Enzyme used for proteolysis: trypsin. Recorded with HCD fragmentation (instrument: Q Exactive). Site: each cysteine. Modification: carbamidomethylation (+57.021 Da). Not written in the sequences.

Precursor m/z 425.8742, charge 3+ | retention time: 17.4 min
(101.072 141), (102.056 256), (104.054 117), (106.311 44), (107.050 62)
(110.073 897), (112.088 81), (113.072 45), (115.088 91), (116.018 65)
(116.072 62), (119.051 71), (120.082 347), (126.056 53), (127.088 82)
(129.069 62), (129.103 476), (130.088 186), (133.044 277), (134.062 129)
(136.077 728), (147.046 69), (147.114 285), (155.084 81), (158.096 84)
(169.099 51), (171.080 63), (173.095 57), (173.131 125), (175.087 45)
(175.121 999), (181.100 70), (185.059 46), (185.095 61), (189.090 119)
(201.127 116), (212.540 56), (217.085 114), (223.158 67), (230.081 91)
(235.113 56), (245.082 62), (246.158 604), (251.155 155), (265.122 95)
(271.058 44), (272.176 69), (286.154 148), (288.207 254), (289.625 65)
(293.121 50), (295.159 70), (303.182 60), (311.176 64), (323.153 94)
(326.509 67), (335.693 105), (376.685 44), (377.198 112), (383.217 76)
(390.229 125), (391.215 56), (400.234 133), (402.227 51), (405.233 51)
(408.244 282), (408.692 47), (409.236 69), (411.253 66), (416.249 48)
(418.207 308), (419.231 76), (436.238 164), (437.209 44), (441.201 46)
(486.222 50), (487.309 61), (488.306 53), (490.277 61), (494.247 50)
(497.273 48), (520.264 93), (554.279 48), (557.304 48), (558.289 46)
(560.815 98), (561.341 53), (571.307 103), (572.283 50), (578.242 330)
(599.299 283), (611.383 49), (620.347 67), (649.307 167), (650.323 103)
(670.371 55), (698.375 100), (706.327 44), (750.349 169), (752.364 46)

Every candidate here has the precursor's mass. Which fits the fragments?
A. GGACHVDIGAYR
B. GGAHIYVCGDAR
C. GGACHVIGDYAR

It's B: GGAHIYVCGDAR. The number of matched b and y ions is 1 for A, 8 for B and 4 for C.

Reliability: 99%
Assigned peaks:
m/z 175.121: y1 +R
m/z 246.158: y2 +A
m/z 181.100: y3++ +D
m/z 418.207: y4 +G
m/z 578.242: y5 +C
m/z 289.625: y5++
m/z 323.153: b4
m/z 436.238: b5 +I
m/z 599.299: b6 +Y
m/z 698.375: b7 +V
m/z 572.283: y10-H2O++
m/z 158.096: a3
m/z 571.307: a6
m/z 670.371: a7
m/z 110.073: imm. H
m/z 112.088: imm. R-NH3
m/z 133.044: imm. C(cam)
m/z 136.077: imm. Y